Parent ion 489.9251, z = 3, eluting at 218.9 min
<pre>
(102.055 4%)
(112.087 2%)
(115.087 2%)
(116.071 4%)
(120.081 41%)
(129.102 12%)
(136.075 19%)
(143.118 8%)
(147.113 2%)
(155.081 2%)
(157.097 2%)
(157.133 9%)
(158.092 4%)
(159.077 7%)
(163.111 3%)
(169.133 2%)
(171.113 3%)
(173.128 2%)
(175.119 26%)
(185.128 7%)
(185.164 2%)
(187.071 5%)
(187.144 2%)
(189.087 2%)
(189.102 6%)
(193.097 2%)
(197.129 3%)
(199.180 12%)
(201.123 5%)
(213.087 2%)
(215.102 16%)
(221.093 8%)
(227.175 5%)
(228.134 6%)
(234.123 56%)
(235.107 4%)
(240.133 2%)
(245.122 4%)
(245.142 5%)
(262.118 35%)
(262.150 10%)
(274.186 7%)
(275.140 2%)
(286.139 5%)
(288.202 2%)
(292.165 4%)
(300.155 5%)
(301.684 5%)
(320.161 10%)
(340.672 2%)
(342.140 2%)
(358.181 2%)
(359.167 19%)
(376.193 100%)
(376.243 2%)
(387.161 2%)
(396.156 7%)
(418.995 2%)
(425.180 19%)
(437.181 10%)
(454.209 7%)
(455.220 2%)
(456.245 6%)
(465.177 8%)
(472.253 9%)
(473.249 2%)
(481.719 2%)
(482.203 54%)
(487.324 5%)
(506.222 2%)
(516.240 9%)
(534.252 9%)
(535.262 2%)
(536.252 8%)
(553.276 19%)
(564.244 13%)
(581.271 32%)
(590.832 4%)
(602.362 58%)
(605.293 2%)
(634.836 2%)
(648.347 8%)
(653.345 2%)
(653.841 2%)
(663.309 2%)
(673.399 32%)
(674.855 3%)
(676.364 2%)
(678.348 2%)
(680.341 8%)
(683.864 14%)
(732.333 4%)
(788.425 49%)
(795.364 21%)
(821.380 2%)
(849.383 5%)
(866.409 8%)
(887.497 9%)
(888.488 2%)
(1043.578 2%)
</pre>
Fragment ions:
175.119 y1+ +R
262.150 y2+ +S
376.193 y3+ +N
245.142 y4++ +I
602.362 y5+ +L
301.684 y5++
673.399 y6+ +A
788.425 y7+ +D
887.497 y8+ +V
1043.578 y10+ +GV
262.118 b2+ +(+57.02)-GF
425.180 b3+ +Y
482.203 b4+ +G
581.271 b5+ +V
680.341 b6+ +V
795.364 b7+ +D
866.409 b8+ +A
158.092 y1-NH3+
245.122 y2-NH3+
358.181 y3-H2O+
359.167 y3-NH3+
472.253 y4-NH3+
234.123 a2+
454.209 a4+
553.276 a5+
129.102 int(GV-CO)
157.097 int(GV)
157.133 int(AL-CO)
159.077 int(DA-CO)
185.128 int(AL)
187.071 int(DA)
193.097 int(YG-CO)
199.180 int(LI-CO)
215.102 int(VD)
221.093 int(YG)
227.175 int(LI)
228.134 int(IN)
286.139 int(VDA)
300.155 int(DAL)
320.161 int(YGV)
112.087 immonium R-NH3
120.081 immonium F
136.075 immonium Y
Putative peptide: (+57.02)-GFYGVVDALINSR (0.70); else something else (0.30)
Neutral mass: 1466.753 Da

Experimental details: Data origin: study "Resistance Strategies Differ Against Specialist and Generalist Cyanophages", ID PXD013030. Conditions of this sample: organism: Synechococcus; treatment: cyanophage infection. enzyme=trypsin. Fragment spectra were generated by HCD and measured on Q Exactive.